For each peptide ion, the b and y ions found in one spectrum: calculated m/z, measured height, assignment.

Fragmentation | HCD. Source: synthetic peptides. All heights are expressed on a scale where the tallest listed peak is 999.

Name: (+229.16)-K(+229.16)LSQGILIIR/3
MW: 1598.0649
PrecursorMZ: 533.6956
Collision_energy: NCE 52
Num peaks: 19
175.119 979 y1
288.203 120 y2
294.218 190 b1++
350.760 120 b2++
394.276 230 b3++
401.287 80 y3
458.305 529 b4++
486.816 999 b5++
514.371 100 y4
543.358 120 b6++
587.428 110 b1
627.455 20 y5
684.477 80 y6
700.512 30 b2
812.535 30 y7
899.567 80 y8
915.603 50 b4
972.624 110 b5
1012.651 60 y9

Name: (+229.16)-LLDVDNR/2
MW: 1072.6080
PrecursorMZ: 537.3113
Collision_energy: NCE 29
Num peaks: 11
175.119 50 y1
289.162 999 y2
343.254 70 b1
456.338 40 b2
503.257 190 y4
571.365 280 b3
618.284 20 y5
670.434 40 b4
731.368 40 y6
785.461 639 b5
899.504 30 b6

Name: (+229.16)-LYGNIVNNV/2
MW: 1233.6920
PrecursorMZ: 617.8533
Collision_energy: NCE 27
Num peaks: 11
118.086 20 y1
232.129 220 y2
343.254 40 b1
346.172 230 y3
506.318 40 b2
563.339 30 b3
677.382 470 b4
790.466 999 b5
889.534 729 b6
1003.577 310 b7
1117.620 40 b8

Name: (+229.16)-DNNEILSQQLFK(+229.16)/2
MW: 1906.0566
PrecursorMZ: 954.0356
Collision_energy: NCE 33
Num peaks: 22
345.197 490 b1
376.276 999 y1
459.240 190 b2
523.344 719 y2
573.283 210 b3
636.428 350 y3
702.326 779 b4
764.487 250 y4
815.410 669 b5
892.545 160 y5
928.494 519 b6
979.577 490 y6
1015.526 160 b7
1092.661 340 y7
1143.584 130 b8
1205.745 160 y8
1271.643 180 b9
1334.788 50 y9
1384.727 120 b10
1448.831 30 y10
1531.795 60 b11
1562.874 40 y11

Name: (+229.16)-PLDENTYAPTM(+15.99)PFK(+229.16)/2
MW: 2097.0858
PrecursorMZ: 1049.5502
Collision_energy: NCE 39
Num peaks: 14
327.223 60 b1
376.276 699 y1
440.307 200 b2
523.344 100 y2
555.334 909 b3
620.397 999 y3
684.377 210 b4
767.432 40 y4
798.419 300 b5
899.467 400 b6
965.533 70 y6
1062.531 380 b7
1133.568 390 b8
1331.668 60 b10